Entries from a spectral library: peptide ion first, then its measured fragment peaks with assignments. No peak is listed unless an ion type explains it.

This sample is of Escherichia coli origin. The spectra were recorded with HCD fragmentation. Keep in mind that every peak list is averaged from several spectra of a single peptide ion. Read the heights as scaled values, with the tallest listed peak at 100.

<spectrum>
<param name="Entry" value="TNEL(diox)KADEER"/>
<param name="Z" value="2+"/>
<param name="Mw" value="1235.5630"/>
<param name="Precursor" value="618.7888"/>
<mz>86.0969 102.0553 175.1190 188.1028 199.0711 216.0979 244.0925 304.1614 317.1454 328.1134 345.1402 433.2039 548.2307 609.7822 610.2752 747.3632 874.4201</mz>
<height>8 10 33 8 13 100 13 32 8 17 77 31 17 6 7 26 7</height>
<label>"L/I immonium" "E immonium" "y1" "a2" "b2-NH3" "b2" "internal NE" "y2" "a3" "b3-NH3" "b3" "y3" "y4" "precursor-H2O^2" "precursor-NH3^2" "y6" "y7-H2O"</label>
</spectrum>
Estimated probability: 0.99